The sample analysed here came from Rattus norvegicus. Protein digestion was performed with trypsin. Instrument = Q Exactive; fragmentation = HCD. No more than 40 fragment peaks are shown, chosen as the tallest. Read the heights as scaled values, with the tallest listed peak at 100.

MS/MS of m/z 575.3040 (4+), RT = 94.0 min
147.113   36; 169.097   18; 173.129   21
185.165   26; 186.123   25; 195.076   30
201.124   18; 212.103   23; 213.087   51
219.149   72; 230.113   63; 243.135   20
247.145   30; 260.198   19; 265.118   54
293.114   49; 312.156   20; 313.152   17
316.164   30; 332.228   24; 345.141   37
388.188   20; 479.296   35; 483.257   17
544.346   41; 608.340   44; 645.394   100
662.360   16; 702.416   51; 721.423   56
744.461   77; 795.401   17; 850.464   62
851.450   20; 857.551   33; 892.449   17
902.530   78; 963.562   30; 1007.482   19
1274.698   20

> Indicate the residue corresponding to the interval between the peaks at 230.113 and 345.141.
The gap is 115.028, which matches aspartate (D), residue mass 115.027.

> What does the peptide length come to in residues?
A total of 20 residues.

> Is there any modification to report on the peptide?
Yes, it has carbamidomethylation on K19.

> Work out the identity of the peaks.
[(147.113, "y1"), (212.103, "b2-H2O"), (213.087, "b2-NH3"), (230.113, "b2"), (312.156, "int PDV"), (313.152, "int PNT"), (332.228, "y2"), (345.141, "b3"), (479.296, "y3"), (608.340, "y4"), (721.423, "y5"), (850.464, "y6"), (1007.482, "b10-NH3"), (1274.698, "y10")]

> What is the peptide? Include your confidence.
TQDPAKAPNTPDVLEIEFK[+57.0215]K
Confidence: 85%
Competing matches: anything else [15%]